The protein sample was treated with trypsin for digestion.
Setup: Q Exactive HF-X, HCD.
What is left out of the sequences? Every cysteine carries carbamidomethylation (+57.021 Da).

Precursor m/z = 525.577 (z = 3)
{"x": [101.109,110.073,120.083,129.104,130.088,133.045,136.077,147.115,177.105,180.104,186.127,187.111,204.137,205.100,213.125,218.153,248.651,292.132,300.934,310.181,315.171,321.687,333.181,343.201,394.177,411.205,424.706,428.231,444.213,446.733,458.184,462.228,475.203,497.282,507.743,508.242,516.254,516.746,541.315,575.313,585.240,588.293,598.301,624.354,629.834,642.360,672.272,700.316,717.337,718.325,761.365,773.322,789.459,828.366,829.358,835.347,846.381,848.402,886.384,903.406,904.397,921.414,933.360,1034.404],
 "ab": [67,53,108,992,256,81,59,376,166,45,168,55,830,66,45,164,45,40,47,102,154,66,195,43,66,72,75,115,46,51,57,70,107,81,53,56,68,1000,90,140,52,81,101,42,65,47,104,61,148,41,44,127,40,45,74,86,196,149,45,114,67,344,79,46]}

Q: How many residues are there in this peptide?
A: Length: 13 residues.

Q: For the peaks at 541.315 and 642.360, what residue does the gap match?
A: The spacing of 101.045 matches threonine (T), whose residue mass is 101.048.

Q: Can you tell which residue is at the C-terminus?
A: That is lysine (K).

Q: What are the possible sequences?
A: KGNQITCTSCDYK
P(correct): 0.99

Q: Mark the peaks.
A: 101.109 is a1, 129.104 is y1-H2O, 130.088 is y1-NH3, 133.045 is imm. C(cam), 136.077 is imm. Y, 147.115 is y1, 186.127 is b2, 310.181 is y2, 321.687 is b6++, 343.201 is int(QIT), 411.205 is b4-NH3, 428.231 is b4, 458.184 is y7-H2O++, 541.315 is b5, 585.240 is y4, 624.354 is b6-H2O, 642.360 is b6, 672.272 is y5, 773.322 is y6, 933.360 is y7, 1034.404 is y8

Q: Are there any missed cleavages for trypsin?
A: The chain stayed uncut after K1, which makes 1.